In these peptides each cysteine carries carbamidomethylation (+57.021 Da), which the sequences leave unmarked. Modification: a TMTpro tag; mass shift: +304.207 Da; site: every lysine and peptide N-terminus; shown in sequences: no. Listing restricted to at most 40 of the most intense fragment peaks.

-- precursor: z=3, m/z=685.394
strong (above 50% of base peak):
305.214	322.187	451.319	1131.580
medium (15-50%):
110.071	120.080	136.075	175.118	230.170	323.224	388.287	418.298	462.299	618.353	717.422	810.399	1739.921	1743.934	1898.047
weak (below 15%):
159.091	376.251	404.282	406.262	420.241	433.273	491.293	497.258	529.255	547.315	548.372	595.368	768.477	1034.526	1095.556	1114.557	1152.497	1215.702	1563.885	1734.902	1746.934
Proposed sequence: WKPPSLNSVDFR, probable
Mods: only the fixed ones
Chemical formula: C83[13C]14H150N20[15N]4O24
Calculated monoisotopic mass: 2053.1606 Da
Matched intensity: 38%
Bond coverage: 5 of 11
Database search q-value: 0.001
Protein: mRNA-capping enzyme (Rngtt, O55236)
Protein positions: 459-470
Order taken from the database: P4-D10
Ion assignments: y2 at 322.187; y10 at 1131.580; intact tag at 305.214; b2^2+ at 462.299; y1 at 175.118; immonium F at 120.080; y9 at 1034.526; b1 at 491.293; y10-NH3 at 1114.557; y11 at 1563.885; immonium W at 159.091

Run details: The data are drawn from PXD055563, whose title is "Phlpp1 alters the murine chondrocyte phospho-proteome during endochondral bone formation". Sample: Mus musculus. Experimental condition: material: chondrocytes; extract: total protein (unenriched); fraction: 09. Digestion was done with trypsin. MS used: Orbitrap Fusion Lumos.